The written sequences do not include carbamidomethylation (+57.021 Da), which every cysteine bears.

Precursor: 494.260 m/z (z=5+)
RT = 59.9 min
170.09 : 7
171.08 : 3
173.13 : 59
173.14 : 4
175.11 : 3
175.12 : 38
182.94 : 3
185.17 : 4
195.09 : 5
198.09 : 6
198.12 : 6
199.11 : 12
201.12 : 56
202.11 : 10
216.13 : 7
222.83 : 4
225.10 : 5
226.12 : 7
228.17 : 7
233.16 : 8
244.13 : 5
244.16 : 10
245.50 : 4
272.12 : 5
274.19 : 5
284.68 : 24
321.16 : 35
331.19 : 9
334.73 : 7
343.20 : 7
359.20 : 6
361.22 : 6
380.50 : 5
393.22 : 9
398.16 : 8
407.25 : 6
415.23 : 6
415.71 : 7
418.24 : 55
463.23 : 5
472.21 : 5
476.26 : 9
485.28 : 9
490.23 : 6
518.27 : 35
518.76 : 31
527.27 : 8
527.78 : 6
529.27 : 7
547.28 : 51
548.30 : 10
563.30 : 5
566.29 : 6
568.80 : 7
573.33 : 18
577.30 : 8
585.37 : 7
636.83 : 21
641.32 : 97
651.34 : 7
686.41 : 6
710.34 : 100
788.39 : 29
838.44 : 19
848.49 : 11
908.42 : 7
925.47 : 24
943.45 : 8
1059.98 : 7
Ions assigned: y1 (175.12); y2 (274.19); y3 (361.22); y4 (418.24); y5 (547.28); y6 (710.34); y7 (838.44); y8 (925.47); y8^2 (463.23); y9^2 (527.27); b2 (228.17); b3 (343.20); b10^2 (577.30); y5-18 (529.27); y9-17^2 (518.76); b9-17^2 (518.27); internal-GSV-18 (226.12); internal-GSV (244.13)
Candidates:
- VKDINDNRPTFLQSKYEGSVR selected as M+1, probability 90%
Modified residues: none
Monoisotopic mass: 2465.2663 Da
Measured neutral mass: 2466.264 Da (M+1 peak)

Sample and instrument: organism=Homo sapiens. Conditions of this sample: material: colon mucosa biopsy (sigmoid); clinical group: ulcerative colitis (non-inflamed tissue); method: nanoLC C18, Q Exactive Plus, positive DDA, label-free. Digestion: trypsin. Acquired with HCD fragmentation.